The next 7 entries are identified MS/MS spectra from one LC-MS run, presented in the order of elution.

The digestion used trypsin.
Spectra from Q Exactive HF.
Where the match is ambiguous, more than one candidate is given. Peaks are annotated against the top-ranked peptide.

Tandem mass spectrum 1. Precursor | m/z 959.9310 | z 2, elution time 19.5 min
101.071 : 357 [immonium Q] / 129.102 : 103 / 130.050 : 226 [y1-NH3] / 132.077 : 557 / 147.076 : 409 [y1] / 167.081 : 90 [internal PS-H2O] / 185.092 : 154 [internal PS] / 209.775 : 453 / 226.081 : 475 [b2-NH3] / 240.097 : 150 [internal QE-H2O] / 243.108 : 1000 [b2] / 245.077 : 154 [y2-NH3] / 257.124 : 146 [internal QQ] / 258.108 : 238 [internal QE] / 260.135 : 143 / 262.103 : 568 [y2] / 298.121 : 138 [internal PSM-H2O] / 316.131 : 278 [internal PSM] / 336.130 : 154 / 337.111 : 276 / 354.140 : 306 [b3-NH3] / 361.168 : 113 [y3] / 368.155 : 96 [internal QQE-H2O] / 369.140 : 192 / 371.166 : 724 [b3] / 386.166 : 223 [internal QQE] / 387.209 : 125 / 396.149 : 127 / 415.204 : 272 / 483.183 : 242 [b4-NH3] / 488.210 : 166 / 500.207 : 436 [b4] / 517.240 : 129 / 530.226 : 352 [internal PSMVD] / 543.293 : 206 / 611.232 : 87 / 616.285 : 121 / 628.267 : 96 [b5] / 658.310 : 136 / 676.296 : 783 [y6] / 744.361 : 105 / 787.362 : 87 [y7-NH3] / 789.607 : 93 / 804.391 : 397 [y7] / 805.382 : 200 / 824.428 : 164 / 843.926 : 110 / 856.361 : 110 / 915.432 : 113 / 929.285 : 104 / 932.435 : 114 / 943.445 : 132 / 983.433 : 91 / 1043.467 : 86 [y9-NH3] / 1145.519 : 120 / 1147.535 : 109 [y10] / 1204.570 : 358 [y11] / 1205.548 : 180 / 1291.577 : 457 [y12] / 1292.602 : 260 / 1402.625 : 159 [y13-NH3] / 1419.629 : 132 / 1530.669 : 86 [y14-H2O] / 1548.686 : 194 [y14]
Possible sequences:
1) NQQEQSGSQQKPSMVDQ	99%
Share of listed intensity explained: 65%
Measured neutral mass: 1917.847 Da
Stretches of unproven order: N1-Q2, S8-Q10, P12-M14

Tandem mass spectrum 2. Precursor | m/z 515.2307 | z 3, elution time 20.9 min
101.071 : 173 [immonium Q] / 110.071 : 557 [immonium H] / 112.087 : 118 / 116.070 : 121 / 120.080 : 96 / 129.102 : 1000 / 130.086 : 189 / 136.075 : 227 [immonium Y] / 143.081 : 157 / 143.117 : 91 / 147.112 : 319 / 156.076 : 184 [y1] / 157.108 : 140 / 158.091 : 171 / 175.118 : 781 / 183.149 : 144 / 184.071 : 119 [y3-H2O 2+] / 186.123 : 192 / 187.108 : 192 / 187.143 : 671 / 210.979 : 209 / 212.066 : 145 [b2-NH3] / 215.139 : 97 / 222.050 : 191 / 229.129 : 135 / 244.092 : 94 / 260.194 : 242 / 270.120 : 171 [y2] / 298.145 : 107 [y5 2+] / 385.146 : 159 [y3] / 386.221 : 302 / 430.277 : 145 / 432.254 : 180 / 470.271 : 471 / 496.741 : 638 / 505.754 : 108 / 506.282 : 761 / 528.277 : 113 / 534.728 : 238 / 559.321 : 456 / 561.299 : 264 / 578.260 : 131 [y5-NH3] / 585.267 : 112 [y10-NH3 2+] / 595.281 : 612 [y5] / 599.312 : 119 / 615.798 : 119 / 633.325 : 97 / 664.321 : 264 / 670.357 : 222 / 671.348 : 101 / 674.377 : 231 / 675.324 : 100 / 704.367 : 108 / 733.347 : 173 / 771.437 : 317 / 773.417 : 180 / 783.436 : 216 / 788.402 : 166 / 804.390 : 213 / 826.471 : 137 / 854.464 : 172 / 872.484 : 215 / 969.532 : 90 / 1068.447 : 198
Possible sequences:
1) NNEQDYGKPLDNH	90%
Share of listed intensity explained: 18%
Measured neutral mass: 1542.670 Da
Stretches of unproven order: N1-K8, P9-L10

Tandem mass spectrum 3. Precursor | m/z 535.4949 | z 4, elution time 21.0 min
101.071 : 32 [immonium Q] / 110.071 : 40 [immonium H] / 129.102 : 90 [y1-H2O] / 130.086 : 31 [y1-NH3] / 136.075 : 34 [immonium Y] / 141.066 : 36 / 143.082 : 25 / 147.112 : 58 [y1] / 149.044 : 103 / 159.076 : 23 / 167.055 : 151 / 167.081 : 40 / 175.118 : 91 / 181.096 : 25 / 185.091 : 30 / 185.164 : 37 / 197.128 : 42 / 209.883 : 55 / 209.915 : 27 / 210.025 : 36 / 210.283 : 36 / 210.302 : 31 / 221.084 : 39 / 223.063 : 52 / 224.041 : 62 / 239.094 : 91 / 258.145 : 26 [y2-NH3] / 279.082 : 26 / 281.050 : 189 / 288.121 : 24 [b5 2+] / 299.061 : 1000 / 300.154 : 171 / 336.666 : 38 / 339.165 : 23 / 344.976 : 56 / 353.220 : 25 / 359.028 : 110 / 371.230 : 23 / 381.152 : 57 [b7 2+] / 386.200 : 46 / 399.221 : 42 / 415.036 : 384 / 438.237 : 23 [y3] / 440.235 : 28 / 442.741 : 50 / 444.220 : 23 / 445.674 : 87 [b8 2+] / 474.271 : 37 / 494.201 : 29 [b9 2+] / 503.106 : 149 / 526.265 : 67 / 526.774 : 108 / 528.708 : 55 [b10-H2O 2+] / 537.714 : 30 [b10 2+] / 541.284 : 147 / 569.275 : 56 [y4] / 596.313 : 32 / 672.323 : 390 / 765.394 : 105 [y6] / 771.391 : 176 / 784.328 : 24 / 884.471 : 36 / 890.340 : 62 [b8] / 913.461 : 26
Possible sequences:
1) HGHNEADEPSATQPVMYQK	90%
Share of listed intensity explained: 16%
Measured neutral mass: 2137.950 Da
Stretches of unproven order: H1-E5, A6-D7, A11-Q13, P14-V15, Y17-Q18

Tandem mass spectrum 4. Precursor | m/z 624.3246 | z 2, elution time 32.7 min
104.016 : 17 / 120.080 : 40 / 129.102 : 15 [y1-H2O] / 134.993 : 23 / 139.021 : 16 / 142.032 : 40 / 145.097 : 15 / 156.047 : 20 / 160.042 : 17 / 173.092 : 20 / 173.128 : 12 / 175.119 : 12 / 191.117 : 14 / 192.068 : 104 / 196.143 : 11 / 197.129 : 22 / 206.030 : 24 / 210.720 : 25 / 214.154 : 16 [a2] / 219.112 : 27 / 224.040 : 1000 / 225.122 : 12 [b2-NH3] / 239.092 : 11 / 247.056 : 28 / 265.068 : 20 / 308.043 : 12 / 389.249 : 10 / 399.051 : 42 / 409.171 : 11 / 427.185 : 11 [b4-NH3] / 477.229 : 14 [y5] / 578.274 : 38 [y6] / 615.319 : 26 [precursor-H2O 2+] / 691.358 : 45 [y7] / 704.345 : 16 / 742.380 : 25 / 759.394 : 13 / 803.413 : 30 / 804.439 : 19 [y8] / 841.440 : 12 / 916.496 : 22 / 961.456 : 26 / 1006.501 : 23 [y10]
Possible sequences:
1) QLDSIITSGGEK	90%
Share of listed intensity explained: 11%
Measured neutral mass: 1246.635 Da
Stretches of unproven order: Q1-L2, D3-S4, S8-K12

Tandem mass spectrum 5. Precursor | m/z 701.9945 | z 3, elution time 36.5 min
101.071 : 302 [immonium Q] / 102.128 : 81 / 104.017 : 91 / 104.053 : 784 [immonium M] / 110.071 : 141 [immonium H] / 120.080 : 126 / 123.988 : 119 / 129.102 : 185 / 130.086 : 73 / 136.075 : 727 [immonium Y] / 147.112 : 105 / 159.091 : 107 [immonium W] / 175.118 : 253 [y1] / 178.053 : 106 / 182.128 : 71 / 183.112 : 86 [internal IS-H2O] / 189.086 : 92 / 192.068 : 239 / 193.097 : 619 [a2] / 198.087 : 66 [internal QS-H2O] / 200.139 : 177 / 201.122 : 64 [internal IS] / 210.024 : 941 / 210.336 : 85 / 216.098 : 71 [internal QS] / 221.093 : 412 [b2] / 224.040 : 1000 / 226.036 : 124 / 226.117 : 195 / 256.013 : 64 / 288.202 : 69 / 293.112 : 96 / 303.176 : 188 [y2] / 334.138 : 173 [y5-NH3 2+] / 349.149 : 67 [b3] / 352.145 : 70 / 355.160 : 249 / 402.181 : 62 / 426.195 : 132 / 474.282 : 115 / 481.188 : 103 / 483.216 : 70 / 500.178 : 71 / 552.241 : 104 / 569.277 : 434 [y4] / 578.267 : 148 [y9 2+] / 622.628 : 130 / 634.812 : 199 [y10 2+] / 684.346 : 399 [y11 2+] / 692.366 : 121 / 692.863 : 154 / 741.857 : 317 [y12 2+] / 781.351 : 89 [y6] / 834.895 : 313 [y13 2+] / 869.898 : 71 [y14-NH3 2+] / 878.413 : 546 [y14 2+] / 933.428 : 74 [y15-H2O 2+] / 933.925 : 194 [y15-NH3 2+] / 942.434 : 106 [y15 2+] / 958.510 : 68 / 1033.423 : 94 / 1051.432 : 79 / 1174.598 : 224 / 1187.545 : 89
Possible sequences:
1) GYQSWDVISMRPDHEQR	99%
Share of listed intensity explained: 54%
Measured neutral mass: 2102.962 Da
Stretches of unproven order: G1-Y2, S9-R11, P12-D13, H14-E15

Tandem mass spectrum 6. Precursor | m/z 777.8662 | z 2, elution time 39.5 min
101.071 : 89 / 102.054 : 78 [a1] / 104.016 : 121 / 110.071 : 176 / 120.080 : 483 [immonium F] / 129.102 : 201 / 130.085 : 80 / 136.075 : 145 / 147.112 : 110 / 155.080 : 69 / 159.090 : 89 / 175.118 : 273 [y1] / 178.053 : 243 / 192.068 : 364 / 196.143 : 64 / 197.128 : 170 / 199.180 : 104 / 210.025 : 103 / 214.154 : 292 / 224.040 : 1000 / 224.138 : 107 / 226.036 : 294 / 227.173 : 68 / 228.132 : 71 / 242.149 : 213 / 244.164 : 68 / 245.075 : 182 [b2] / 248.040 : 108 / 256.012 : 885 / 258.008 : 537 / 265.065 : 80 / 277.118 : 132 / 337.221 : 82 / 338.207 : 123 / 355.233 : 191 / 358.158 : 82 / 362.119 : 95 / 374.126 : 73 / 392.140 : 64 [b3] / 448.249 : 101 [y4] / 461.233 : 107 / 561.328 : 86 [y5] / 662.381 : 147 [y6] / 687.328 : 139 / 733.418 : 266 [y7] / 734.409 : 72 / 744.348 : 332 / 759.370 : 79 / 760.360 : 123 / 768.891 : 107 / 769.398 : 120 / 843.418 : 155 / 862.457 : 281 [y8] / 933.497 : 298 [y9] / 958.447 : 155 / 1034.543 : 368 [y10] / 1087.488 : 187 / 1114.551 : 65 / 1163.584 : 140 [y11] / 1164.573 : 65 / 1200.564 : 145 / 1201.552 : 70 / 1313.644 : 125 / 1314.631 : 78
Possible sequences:
1) EDFETAEATLATTR	99%
Share of listed intensity explained: 24%
Measured neutral mass: 1553.718 Da
Stretches of unproven order: E1-D2, A11-T13
Likely co-fragmented peptide: QLLLEDVGPEGQEK (2+, m/z 777.90): y1 = 147.11, b2 = 242.15, b3 = 355.23, y4 = 461.23, y6 = 687.33, y7 = 744.35, y8 = 843.42, y9 = 958.45, y10 = 1087.49, y11 = 1200.56, y12 = 1313.64

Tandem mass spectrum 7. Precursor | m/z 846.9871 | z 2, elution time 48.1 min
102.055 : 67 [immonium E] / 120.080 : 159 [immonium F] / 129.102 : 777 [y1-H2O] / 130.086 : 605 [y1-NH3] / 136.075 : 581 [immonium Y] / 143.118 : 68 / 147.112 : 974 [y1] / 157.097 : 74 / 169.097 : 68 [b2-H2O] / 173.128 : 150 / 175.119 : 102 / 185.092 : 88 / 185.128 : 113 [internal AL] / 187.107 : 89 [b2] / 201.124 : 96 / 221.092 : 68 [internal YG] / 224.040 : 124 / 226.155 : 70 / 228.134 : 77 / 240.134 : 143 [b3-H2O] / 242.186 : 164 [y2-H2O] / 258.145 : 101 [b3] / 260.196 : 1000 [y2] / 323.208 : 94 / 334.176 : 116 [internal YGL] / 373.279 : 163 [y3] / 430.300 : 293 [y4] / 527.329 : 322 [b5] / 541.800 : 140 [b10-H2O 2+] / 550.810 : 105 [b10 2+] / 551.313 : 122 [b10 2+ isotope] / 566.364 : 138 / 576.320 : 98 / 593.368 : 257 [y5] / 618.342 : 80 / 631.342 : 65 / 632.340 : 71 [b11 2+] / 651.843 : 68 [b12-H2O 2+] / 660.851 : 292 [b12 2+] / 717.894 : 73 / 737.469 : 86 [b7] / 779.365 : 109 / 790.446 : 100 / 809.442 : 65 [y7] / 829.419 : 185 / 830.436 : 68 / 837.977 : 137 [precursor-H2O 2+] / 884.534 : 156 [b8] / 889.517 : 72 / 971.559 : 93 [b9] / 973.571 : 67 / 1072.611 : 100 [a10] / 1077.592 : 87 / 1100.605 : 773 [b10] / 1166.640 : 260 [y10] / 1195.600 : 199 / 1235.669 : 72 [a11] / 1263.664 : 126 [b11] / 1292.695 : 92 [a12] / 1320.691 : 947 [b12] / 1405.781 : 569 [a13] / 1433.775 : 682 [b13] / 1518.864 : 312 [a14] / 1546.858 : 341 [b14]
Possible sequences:
1) VSALRPIFSEYGLLK	99%
Share of listed intensity explained: 84%
Measured neutral mass: 1691.960 Da
Stretches of unproven order: V1-S2, L4-R5, P6-I7